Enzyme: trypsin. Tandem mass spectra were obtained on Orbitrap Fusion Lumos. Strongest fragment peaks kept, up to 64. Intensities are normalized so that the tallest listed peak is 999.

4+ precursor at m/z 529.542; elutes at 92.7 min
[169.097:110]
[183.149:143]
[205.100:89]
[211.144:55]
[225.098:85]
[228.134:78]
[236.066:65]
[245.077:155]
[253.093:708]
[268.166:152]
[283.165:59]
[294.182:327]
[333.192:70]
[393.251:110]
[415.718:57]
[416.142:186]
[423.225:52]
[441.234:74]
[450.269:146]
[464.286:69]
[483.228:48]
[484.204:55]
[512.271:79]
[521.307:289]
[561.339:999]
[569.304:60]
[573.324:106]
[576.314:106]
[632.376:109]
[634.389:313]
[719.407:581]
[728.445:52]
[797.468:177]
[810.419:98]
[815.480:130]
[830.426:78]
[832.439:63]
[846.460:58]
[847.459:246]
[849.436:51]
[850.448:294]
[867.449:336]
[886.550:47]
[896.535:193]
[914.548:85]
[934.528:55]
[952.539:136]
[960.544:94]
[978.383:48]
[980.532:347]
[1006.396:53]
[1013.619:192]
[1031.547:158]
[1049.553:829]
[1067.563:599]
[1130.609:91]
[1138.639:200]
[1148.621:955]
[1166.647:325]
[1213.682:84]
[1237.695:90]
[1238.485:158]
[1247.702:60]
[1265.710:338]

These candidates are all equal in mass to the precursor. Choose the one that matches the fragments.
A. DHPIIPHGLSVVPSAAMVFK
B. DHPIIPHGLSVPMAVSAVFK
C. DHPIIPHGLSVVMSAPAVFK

The answer is C, DHPIIPHGLSVVMSAPAVFK. Count of matched b and y ions: 11 for A, 10 for B and 14 for C.

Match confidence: 0.99
Peaks accounted for:
169.097	AP internal
183.149	PI-CO internal
211.144	PI internal
225.098	a_2
253.093	b_2
268.166	PAV internal
294.182	y_2
393.251	y_3
464.286	y_4
561.339	y_5
576.314	b_5
632.376	y_6
719.407	y_7
810.419	b_7
832.439	y_8-H2O
849.436	b_8-H2O
850.448	y_8
867.449	b_8
952.539	a_9
980.532	b_9
1049.553	b_10-H2O
1067.563	b_10
1148.621	b_11-H2O
1265.710	b_12